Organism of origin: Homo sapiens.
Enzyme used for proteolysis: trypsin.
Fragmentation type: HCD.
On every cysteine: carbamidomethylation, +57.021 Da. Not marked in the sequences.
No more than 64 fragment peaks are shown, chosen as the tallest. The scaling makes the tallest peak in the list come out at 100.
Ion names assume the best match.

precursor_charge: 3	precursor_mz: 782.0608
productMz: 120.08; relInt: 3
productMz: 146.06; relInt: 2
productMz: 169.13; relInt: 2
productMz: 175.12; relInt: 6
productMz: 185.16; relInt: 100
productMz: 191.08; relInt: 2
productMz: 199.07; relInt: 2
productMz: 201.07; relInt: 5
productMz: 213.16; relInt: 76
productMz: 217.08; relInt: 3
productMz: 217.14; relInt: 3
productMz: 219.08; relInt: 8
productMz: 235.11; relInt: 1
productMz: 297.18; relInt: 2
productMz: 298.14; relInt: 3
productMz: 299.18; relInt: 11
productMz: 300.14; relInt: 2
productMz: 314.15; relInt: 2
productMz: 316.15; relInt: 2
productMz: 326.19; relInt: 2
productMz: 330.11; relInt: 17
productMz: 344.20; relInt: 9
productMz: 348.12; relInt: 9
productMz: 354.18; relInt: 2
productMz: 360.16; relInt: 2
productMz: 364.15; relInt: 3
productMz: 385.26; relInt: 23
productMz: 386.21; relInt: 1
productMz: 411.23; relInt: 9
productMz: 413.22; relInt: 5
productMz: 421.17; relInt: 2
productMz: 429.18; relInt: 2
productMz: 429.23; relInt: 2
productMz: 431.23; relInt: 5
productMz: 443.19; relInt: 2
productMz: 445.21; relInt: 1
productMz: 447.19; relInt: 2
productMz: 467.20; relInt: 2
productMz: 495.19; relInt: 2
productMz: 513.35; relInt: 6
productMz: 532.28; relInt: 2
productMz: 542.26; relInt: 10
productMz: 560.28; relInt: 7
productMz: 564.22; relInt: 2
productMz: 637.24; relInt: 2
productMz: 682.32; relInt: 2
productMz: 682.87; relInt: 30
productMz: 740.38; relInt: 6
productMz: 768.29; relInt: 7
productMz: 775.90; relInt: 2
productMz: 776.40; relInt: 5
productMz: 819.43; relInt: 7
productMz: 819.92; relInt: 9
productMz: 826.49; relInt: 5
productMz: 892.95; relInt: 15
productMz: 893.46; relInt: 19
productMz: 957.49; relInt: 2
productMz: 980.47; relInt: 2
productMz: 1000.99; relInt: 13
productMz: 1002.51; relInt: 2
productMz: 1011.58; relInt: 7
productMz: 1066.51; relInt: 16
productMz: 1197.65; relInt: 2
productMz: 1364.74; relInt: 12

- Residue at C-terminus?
  Arginine, R.

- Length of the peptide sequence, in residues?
  22 residues in total.

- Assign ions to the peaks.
  immonium F: 120.08
y1: 175.12
a2: 185.16
MS-CO internal: 191.08
SE-H2O internal: 199.07
MS-H2O internal: 201.07
b2: 213.16
SE internal: 217.08
MS internal: 219.08
FS internal: 235.11
b3-H2O: 326.19
MSE-H2O internal: 330.11
b3: 344.20
MSE internal: 348.12
PAGQ internal: 354.18
SEF internal: 364.15
y3: 385.26
b4-H2O: 413.22
FSAD internal: 421.17
b4: 431.23
MSEF internal: 495.19
y4: 513.35
a5: 532.28
b5-H2O: 542.26
b5: 560.28
y13 2+: 682.87
y14 2+: 740.38
y15 2+: 775.90
precursor-NH3 3+: 776.40
y16 2+: 819.43
y7: 826.49
y17 2+: 892.95
y17 2+ isotope: 893.46
y18 2+: 957.49
b19 2+: 980.47
y19 2+: 1000.99
y9: 1011.58
y20 2+: 1066.51
y13: 1364.74

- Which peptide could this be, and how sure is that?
  VIMSEFSADPAGQGQGQQKPLR
Probability: 99%
Could also be: nothing close

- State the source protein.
  Serine/threonine-protein kinase SIK1 (SIK1, P57059), residues 2 to 23.

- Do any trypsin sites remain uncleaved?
  None.